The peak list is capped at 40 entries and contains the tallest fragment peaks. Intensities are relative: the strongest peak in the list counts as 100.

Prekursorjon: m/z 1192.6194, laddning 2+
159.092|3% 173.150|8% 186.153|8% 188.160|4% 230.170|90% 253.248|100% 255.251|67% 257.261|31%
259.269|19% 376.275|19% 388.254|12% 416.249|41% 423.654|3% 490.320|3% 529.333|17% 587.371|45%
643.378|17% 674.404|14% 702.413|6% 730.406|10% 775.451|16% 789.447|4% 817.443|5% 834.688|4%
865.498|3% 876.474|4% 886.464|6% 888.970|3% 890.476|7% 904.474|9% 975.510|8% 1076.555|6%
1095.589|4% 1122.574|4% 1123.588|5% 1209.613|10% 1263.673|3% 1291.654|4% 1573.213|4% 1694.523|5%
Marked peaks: 376.275 = y(1)+ +K[TMT6plex], 490.320 = y(2)+ +N, 587.371 = y(3)+ +P, 674.404 = y(4)+ +S, 775.451 = y(5)+ +T, 890.476 = y(6)+ +D, 1076.555 = y(7)+ +W, 416.249 = b(1)+ +[TMT6plex]-W, 529.333 = b(2)+ +L, 643.378 = b(3)+ +N, 730.406 = b(4)+ +S, 817.443 = b(5)+ +S, 904.474 = b(6)+ +S, 975.510 = b(7)+ +A, 1122.574 = b(8)+ +F, 1209.613 = b(9)+ +S, 886.464 = b(6)-H2O+, 1291.654 = b(10)-NH3+, 388.254 = a(1)+, 702.413 = a(4)+, 789.447 = a(5)+, 876.474 = a(6)+, 159.092 = immonium W, 230.170 = tag ion
Candidates:
#1 [TMT6plex]-WLNSSSAFSVWDTSPNK[TMT6plex] (confidence 99%)
Chemical formula: C103[13C]8H164N24[15N]2O32; Mass error: +1.2 ppm; Share of listed intensity explained: 57%; Cleavages seen: 16 of 16; From protein: Alpha-dioxygenase PIOX (alphaDOX1, Q5GQ66); Organism: Pisum sativum; Neutral mass: 2383.224 Da

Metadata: Sample source (organism): Lathyrus oleraceus subsp. oleraceus. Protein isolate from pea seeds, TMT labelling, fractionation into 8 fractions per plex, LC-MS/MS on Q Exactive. Sample details: material: seed protein isolate. The proteins were cleaved with trypsin. Acquisition was done on Q Exactive.